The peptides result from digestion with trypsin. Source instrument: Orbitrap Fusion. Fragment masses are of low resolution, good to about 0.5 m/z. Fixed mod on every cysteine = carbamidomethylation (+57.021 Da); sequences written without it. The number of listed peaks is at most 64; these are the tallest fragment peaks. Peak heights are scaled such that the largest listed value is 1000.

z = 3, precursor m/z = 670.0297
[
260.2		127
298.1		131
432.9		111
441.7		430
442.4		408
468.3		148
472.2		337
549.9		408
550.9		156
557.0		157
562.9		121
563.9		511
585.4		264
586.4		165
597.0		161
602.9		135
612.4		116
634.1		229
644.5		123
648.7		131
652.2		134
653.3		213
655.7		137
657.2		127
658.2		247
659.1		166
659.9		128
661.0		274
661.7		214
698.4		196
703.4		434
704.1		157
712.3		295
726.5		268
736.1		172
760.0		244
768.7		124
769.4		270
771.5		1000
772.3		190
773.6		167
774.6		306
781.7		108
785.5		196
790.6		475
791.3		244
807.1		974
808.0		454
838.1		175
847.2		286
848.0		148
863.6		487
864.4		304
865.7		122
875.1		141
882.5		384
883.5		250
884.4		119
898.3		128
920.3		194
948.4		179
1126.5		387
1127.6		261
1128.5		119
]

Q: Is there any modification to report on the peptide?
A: No modification to report.

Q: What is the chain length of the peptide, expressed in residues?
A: A total of 18 residues.

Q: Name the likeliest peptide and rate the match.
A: DSLIQGFHDLPSLIPDIK
Probability correct: 99%

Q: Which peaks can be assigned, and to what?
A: 260.2 (y2) | 298.1 (b3-H2O) | 441.7 (y8++) | 472.2 (y4) | 563.9 (b10++) | 585.4 (y5) | 612.4 (b11++) | 655.7 (b12++) | 698.4 (y6) | 703.4 (b13-H2O++) | 712.3 (b13++) | 726.5 (y13++) | 760.0 (b14-H2O++) | 768.7 (b14++) | 785.5 (y7) | 790.6 (y14++) | 847.2 (y15++) | 875.1 (b16++) | 882.5 (y8) | 883.5 (y8 isotope) | 898.3 (b8) | 1126.5 (b10) | 1127.6 (b10 isotope)

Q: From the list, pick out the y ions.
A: y2, y4, y5, y6, y7, y8, y13, y14 and y15.

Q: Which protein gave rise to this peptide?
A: Stress-response A/B barrel domain-containing protein (KP509_25G027500, A0A8T2RQQ8), residues 22 to 39.

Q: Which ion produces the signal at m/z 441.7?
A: It is y8++ at m/z 441.7: the last 8 residues (PSLIPDIK), charge 2+.